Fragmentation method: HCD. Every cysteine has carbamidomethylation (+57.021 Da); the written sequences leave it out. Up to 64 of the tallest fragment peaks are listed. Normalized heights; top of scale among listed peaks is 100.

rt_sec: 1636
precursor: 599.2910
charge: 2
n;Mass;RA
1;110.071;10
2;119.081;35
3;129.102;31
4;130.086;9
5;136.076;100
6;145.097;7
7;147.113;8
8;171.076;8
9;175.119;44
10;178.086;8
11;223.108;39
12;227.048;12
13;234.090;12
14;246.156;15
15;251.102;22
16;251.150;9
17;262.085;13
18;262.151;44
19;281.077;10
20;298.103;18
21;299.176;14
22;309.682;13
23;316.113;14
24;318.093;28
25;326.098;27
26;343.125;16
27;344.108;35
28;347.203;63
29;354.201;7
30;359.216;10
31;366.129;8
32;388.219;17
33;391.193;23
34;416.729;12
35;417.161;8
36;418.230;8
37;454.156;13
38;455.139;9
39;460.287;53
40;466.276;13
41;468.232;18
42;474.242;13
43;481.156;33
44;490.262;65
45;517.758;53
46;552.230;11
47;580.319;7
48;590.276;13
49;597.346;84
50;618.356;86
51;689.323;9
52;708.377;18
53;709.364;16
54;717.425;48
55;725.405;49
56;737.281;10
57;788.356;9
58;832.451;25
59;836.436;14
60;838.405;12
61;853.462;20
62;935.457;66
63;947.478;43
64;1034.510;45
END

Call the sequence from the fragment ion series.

The precursor at m/z 599.2910, charge 2+, has a neutral mass of 1196.567 Da.

y ladder, read from the C-terminal end, beginning with water plus a proton (19.018):
y1 175.119: +156.101 = R
y2 262.151: +87.032 = S
y3 391.193: +129.042 = E
y4 490.262: +99.069 = V
y5 618.356: +128.094 = K
y6 717.425: +99.069 = V
y7 832.451: +115.026 = D
y8 947.478: +115.027 = D
y9 1034.510: +87.032 = S
From: last y ion; to: whole peptide (MH+); difference: 163.06 = Y

b series read N-terminus first; origin at a proton (1.007):
b2 251.102: +250.095 = possibly S + Y
b3 366.129: +115.027 = D
b4 481.156: +115.027 = D

Matched to YSDDVKVESR, 1196.567 Da calc.

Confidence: 99%
Ion assignments: 175.119 -> y_1 | 262.151 -> y_2 | 391.193 -> y_3 | 490.262 -> y_4 | 618.356 -> y_5 | 309.682 -> y_5 2+ | 717.425 -> y_6 | 359.216 -> y_6 2+ | 832.451 -> y_7 | 416.729 -> y_7 2+ | 947.478 -> y_8 | 474.242 -> y_8 2+ | 1034.510 -> y_9 | 517.758 -> y_9 2+ | 251.102 -> b_2 | 366.129 -> b_3 | 481.156 -> b_4 | 223.108 -> a_2 | 318.093 -> SDD internal | 417.161 -> SDDV internal | 136.076 -> immonium Y